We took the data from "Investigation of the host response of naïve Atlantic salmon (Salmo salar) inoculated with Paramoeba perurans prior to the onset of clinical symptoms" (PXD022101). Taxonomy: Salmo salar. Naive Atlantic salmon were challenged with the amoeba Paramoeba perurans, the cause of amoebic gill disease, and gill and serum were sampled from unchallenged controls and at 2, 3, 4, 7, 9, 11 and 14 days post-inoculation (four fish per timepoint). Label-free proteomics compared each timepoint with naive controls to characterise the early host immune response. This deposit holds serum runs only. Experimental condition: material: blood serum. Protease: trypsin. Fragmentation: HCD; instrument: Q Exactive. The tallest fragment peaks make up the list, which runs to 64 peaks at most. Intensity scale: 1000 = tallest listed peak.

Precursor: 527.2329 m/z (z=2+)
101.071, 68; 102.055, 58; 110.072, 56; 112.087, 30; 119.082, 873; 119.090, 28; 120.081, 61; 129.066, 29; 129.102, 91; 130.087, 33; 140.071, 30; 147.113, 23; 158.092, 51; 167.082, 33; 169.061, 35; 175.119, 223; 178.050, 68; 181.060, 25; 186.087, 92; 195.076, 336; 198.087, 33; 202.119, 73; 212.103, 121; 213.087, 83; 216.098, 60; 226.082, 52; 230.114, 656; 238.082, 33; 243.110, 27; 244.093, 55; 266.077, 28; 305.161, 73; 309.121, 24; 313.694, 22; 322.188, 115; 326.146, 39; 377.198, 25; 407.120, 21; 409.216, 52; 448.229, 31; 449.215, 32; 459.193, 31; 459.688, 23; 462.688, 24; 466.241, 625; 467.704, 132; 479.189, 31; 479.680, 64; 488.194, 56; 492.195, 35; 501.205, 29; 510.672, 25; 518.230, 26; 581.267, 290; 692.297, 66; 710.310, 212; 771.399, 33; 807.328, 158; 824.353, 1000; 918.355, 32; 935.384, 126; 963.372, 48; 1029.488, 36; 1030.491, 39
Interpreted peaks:
mz,ion
824.35,y7
230.11,b2
466.24,y4
581.27,y5
175.12,y1
710.31,y6
807.33,y7-NH3
467.70,y8-H2O++
935.38,y8-NH3
212.10,b2-H2O
322.19,y2
213.09,b2-NH3
305.16,y2-NH3
202.12,a2
101.07,imm Q
692.30,y6-H2O
120.08,imm F
216.10,int(NE-CO)
102.06,imm E
244.09,int(NE)
226.08,int(NE-H2O)
409.22,y3
158.09,y1-NH3
326.15,b3-H2O
449.22,y4-NH3
448.23,y4-H2O
112.09,imm R-NH3
243.11,int(QN)
518.23,precursor-H2O++
Proposed sequence: TQNEDGSFR
How sure: 0.99
Mass error: -1.0 ppm
Bonds covered: 7 of 8
Protein: Complement C5 isoform X1 (c5, A0A1S3PRG9)
Location: 1127-1135
Taxon: Salmo salar
Precursor neutral mass: 1052.451 Da